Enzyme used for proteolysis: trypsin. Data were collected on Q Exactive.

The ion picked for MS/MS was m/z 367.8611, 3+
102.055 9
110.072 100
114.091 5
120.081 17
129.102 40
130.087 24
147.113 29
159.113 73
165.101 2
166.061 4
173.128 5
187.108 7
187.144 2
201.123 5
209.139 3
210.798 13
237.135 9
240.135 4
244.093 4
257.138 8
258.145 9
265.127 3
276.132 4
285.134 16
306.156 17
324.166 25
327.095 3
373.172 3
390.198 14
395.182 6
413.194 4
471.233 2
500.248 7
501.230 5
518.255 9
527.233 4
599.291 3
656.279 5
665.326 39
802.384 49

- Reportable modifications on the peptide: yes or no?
  No.

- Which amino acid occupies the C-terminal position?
  Lysine [K].

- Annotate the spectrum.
  102.055 → immonium E
110.072 → immonium H
120.081 → immonium F
129.102 → y1-H2O
130.087 → y1-NH3
147.113 → y1
159.113 → internal-SV-CO
173.128 → a2
187.108 → internal-SV
201.123 → b2
209.139 → internal-VH-CO
237.135 → internal-VH
244.093 → internal-NE
257.138 → internal-HF-CO
258.145 → y2-H2O
276.132 → internal-FQ
285.134 → internal-HF
306.156 → internal-SVH-H2O
324.166 → internal-SVH
373.172 → y3-NH3
390.198 → y3
413.194 → internal-HFQ
471.233 → internal-SVHF
500.248 → y4-H2O
501.230 → y4-NH3
518.255 → y4
527.233 → internal-HFQN
665.326 → y5
802.384 → y6

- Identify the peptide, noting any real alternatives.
  #1 ISVHFQNEK, probability 99%

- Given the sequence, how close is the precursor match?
  Calc. m/z 367.8611, error 0.0 ppm.

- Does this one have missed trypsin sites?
  Zero missed sites.

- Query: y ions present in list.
  y1, y3, y4, y5 and y6.